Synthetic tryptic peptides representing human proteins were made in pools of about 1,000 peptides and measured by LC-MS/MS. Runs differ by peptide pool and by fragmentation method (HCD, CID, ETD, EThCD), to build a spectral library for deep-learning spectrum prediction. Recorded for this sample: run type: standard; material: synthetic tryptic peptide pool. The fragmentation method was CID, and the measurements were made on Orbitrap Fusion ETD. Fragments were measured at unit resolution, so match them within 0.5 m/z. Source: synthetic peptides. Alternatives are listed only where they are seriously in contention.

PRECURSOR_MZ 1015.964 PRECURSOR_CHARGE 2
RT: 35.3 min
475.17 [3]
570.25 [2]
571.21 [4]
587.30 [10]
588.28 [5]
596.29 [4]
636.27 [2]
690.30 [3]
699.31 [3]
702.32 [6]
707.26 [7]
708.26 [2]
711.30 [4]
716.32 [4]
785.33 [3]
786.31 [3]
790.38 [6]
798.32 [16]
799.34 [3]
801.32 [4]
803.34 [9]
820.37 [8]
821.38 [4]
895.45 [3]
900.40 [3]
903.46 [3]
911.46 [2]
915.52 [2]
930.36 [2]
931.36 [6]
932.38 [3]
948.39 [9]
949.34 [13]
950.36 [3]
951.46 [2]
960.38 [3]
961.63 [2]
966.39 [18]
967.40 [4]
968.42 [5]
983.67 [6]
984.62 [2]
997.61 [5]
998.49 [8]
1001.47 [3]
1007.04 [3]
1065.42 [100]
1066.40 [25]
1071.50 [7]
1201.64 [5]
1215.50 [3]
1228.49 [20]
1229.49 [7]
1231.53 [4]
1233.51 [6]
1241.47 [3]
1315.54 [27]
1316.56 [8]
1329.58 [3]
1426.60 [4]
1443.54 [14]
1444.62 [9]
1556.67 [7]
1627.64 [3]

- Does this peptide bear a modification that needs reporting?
  No modifications to list.

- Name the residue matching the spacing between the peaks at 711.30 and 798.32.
  The difference is 87.02, which corresponds to serine (S), residue mass 87.03.

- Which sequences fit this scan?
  {"SNMAALQSYPGLSDSGYNR": 0.99}

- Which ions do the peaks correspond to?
  475.17: b5
570.25: b6-H2O
571.21: b6-NH3
596.29: y5
699.31: b7-NH3
711.30: y6
716.32: b7
785.33: b8-H2O
786.31: b8-NH3
798.32: y7
799.34: y7 M+1
803.34: b8
911.46: y8
915.52: y17^2
948.39: b9-H2O
949.34: b9-NH3
966.39: b9
967.40: b9 M+1
968.42: y9
1007.04: precursor-H2O^2
1065.42: y10
1066.40: y10 M+1
1215.50: b12-H2O
1228.49: y11
1229.49: y11 M+1
1233.51: b12
1315.54: y12
1316.56: y12 M+1
1426.60: y13-NH3
1443.54: y13
1444.62: y13 M+1
1556.67: y14
1627.64: y15